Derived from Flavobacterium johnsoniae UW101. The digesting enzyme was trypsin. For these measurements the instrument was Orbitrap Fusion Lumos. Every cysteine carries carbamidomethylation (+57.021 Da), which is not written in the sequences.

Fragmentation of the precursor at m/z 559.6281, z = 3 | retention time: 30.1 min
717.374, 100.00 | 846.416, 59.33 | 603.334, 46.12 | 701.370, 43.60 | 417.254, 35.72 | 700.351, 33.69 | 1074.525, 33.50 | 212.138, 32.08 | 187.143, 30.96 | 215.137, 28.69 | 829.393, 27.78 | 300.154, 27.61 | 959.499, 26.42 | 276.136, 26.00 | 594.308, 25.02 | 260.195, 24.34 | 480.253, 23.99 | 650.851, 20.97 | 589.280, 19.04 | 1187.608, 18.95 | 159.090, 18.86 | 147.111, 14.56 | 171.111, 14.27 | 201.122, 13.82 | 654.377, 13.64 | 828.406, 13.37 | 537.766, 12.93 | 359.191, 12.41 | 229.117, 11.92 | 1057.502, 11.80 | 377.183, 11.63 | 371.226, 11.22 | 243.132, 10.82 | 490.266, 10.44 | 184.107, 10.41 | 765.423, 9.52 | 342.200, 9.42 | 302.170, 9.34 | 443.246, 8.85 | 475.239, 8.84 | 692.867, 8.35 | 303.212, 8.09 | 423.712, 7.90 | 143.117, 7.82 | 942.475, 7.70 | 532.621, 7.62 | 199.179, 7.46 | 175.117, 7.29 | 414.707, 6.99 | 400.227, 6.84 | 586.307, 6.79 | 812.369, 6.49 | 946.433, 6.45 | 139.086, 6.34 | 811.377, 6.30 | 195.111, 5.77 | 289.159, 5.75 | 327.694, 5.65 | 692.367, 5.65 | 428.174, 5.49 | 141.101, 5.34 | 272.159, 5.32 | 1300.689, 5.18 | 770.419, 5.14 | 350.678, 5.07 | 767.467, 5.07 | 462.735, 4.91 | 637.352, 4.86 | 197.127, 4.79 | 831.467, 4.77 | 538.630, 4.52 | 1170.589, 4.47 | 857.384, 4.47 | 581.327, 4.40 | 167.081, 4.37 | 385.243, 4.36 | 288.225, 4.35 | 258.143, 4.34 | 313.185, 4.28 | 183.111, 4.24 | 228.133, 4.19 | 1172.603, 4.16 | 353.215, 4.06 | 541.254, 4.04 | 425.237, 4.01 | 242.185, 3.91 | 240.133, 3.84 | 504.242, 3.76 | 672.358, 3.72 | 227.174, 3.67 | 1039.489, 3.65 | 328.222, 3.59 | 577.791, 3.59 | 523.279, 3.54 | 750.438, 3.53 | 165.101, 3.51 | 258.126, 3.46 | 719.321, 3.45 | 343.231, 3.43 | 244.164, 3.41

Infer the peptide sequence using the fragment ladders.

Precursor m/z 559.6281, charge 3+, neutral mass 1675.862 Da.

y series, C-terminal end first, starting from the mass of water plus a proton (19.018):
y1 147.111: +128.093 = K
y2 303.212: +156.101 = R
y3 417.254: +114.042 = N
y4 603.334: +186.080 = W
y5 717.374: +114.040 = N
y6 846.416: +129.042 = E
y7 959.499: +113.083 = L/I
y8 1074.525: +115.026 = D
y9 1187.608: +113.083 = L/I
y10 1300.689: +113.081 = L/I
Intact peptide (MH+) less the final y ion: 376.18 = an unread stretch

b fragments, read from the N-terminus, starting with one proton (1.007):
b2 276.136: +275.129 = a gap consistent with F + Q, or K + M(+15.99)
b3 377.183: +101.047 = T
b4 490.266: +113.083 = L/I

So far the sequence reads [275.129 Da]TLLDLENWNRK, with masses in place of the unread parts. Leu and Ile weigh the same, so both are written L.

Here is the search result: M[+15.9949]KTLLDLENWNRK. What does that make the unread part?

- M[+15.9949]K: calculated 275.130, observed 275.129
Whole peptide: calculated 1675.872 Da, measured 1675.862.

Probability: 99%
Peak labels: {"y1": 147.111, "imm W": 159.090, "internal-TL-CO": 187.143, "internal-TL-H2O": 197.127, "internal-LL-CO": 199.179, "internal-LD-CO": 201.122, "b2-CH4SO": 212.138, "internal-TL": 215.137, "internal-LL": 227.174, "internal-LD": 229.117, "internal-LE": 243.132, "b2-H2O": 258.126, "b2": 276.136, "y4²⁺": 302.170, "y2": 303.212, "b3-CH4SO": 313.185, "internal-TLL": 328.222, "internal-LLD": 342.200, "internal-KTL": 343.231, "y5-NH3²⁺": 350.678, "y5²⁺": 359.191, "b3": 377.183, "y3-NH3": 400.227, "y6-H2O²⁺": 414.707, "y3": 417.254, "y6²⁺": 423.712, "internal-TLLD": 443.246, "y7²⁺": 480.253, "b4": 490.266, "y8²⁺": 537.766, "y4-NH3": 586.307, "y9²⁺": 594.308, "y4": 603.334, "y10²⁺": 650.851, "b6-CH4SO": 654.377, "y11-H2O²⁺": 692.367, "y11-NH3²⁺": 692.867, "y5-NH3": 700.351, "y11²⁺": 701.370, "y5": 717.374, "y12²⁺": 765.423, "y6-H2O": 828.406, "y6-NH3": 829.393, "y6": 846.416, "y7-NH3": 942.475, "y7": 959.499, "y8": 1074.525, "y9-NH3": 1170.589, "y9": 1187.608, "y10": 1300.689}